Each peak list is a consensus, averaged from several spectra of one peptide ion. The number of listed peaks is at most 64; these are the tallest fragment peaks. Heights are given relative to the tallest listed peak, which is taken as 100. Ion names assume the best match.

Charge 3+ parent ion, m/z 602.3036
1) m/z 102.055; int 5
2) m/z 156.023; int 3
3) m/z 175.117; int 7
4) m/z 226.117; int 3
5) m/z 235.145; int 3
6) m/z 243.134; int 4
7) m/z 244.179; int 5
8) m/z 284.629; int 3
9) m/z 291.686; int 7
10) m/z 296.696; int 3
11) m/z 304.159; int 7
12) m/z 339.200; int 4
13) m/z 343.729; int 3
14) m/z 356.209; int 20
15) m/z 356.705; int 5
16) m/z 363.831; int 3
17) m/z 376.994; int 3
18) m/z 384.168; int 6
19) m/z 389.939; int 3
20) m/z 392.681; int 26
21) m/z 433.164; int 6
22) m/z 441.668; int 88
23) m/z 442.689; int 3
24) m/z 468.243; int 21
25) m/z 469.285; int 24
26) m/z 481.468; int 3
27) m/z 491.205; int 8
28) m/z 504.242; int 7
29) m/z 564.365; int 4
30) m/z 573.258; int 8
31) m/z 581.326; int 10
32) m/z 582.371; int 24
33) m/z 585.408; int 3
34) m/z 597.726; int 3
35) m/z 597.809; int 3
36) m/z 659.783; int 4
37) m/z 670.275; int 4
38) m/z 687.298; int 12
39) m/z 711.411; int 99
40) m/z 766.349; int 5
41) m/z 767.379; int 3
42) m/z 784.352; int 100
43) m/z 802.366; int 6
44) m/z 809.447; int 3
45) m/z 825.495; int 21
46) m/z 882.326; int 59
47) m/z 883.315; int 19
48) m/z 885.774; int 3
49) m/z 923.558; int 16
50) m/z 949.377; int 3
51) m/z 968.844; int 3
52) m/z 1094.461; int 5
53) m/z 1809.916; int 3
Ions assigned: 102.06 imm(E); 175.12 y1; 226.12 PQ internal; 243.13 LE internal; 244.18 b1; 304.16 y2; 339.20 PQL internal; 392.68 y7-H3PO4++; 441.67 y7++; 468.24 PQLE internal; 469.29 b3; 491.21 y8++; 504.24 y4; 564.37 b4-H2O; 573.26 y5-H3PO4; 581.33 PQLEI internal; 582.37 b4; 687.30 y6-H3PO4; 711.41 b5; 784.35 y7-H3PO4; 882.33 y7; 883.32 y7 iso1; 923.56 b7; 1094.46 y9
Peptide matches:
- (itraq4)-VPQLEIVPNS(ph)AEER (prob. 0.99)
PTMs: an iTRAQ 4-plex tag on the N-terminus and phosphorylation on S10; Chemical formula: C72[13C]3H126N20[15N]O28P; Order taken from the database: P2-Q3, P8-S10, A11-E12

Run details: Derived from Plasmodium falciparum. The fragmentation method was HCD.